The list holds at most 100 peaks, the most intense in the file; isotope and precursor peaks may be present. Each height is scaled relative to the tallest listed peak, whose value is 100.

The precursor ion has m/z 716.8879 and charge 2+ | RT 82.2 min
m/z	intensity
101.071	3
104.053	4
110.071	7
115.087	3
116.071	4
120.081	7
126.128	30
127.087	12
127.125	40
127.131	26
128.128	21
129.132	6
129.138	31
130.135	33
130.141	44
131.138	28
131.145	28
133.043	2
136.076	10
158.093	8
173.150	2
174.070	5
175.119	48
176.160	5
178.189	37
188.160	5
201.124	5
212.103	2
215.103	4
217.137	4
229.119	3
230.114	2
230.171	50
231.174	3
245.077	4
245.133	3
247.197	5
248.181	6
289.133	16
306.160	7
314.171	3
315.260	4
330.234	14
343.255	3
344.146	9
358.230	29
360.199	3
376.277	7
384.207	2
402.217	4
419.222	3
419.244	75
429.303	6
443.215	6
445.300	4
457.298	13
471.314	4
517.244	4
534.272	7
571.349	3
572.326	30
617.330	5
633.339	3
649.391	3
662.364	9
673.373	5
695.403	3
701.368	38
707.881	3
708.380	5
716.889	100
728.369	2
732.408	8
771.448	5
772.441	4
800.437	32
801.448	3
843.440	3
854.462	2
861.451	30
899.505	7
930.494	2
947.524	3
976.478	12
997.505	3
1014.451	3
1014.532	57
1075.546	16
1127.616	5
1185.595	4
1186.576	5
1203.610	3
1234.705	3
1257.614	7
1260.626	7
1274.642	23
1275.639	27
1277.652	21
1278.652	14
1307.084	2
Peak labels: y1 at 175.119; y2 at 306.160; y3 at 419.244; y4 at 534.272; y5 at 633.339; y6 at 732.408; y7 at 861.451; y8 at 976.478; y9 at 1075.546; b1 at 358.230; b2 at 457.298; b3 at 572.326; b4 at 701.368; b5 at 800.437; b6 at 899.505; b7 at 1014.532; b8 at 1127.616; y1-NH3 at 158.093; y2-NH3 at 289.133; y3-NH3 at 402.217; y4-NH3 at 517.244; y7-H2O at 843.440; b7-NH3 at 997.505; a1 at 330.234; a2 at 429.303; a4 at 673.373; a5 at 772.441; precursor-H2O^2 at 707.881; precursor-NH3^2 at 708.380; precursor^2 at 716.889; int(EV-CO) at 201.124; int(VD) at 215.103; int(IM-CO) at 217.137; int(EV) at 229.119; int(DE) at 245.077; int(IM) at 245.133; int(VVD) at 314.171; int(VDE) at 344.146; int(VDEV) at 443.215; Imm-Q at 101.071; Imm-M at 104.053; tag ion at 230.171; reporter at 126.128; reporter at 127.125; reporter at 127.131; reporter at 128.128; reporter at 129.132; reporter at 129.138; reporter at 130.135; reporter at 130.141; reporter at 131.138; reporter at 131.145; tag ion+i at 231.174
Match: [TMT6plex]-QVDEVVDIMR - 99%
Formula: C58[13C]4H106N15[15N]O20S; Calculated mass: 1431.7595 Da; Error: +1.2 ppm; Explained intensity: 76%; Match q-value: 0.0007; Peptide ends: one end was not made by the enzyme

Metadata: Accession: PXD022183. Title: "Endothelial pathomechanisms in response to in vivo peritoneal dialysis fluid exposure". Organism(s): Homo sapiens. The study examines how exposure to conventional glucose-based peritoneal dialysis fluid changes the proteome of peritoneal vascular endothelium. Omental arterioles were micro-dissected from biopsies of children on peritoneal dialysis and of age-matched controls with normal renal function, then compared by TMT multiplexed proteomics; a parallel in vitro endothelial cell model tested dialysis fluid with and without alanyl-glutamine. Digestion protease: trypsin. Recorded with HCD fragmentation (instrument: Q Exactive).